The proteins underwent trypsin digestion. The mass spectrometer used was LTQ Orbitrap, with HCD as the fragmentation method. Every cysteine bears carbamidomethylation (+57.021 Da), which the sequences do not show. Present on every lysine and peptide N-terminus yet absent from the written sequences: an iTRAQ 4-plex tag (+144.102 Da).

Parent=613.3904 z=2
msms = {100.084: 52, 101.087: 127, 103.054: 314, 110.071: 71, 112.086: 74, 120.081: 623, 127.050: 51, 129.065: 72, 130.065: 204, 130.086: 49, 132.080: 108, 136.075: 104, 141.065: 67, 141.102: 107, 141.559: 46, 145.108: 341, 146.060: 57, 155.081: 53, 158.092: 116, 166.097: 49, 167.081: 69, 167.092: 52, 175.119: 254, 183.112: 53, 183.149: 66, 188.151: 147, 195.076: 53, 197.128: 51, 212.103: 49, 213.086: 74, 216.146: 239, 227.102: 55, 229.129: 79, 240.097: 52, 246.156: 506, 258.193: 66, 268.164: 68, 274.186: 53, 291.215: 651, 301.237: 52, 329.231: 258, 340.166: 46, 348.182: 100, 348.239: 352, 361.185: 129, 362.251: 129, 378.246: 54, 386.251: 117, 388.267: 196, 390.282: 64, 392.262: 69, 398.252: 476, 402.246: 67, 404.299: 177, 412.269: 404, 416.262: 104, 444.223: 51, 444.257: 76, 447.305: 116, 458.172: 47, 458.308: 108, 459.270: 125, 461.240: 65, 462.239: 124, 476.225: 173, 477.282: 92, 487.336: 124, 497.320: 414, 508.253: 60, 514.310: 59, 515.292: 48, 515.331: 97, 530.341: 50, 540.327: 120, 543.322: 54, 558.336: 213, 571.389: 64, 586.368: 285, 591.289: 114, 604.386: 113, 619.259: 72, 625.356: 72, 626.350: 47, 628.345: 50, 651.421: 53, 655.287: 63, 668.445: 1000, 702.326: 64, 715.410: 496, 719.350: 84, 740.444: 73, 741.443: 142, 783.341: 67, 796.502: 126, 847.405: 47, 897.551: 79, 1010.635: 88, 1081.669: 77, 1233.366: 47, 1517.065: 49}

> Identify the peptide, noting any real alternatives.
  ALTQPLGLLR (99%)

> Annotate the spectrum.
imm. R-NH3 (112.086), cleaved tag (145.108), y1-NH3+ (158.092), y1+ (175.119), a1+ (188.151), b1+ (216.146), int(PLG) (268.164), a2+ (301.237), b2+ (329.231), b3-H2O+ (412.269), y4+ (458.308), a4+ (530.341), b4-H2O+ (540.327), b4+ (558.336), y5+ (571.389), prec-H2O++ (604.386), y6-NH3+ (651.421), y6+ (668.445), y7+ (796.502), y8+ (897.551), y9+ (1010.635)

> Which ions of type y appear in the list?
y1, y4, y5, y6, y7, y8 and y9.

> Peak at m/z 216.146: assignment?
m/z 216.146 represents b1+, namely the first residue (A), charge 1+.

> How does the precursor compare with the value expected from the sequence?
The computed m/z is 613.3911; the error is therefore -1.1 ppm.

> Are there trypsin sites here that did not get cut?
There are none.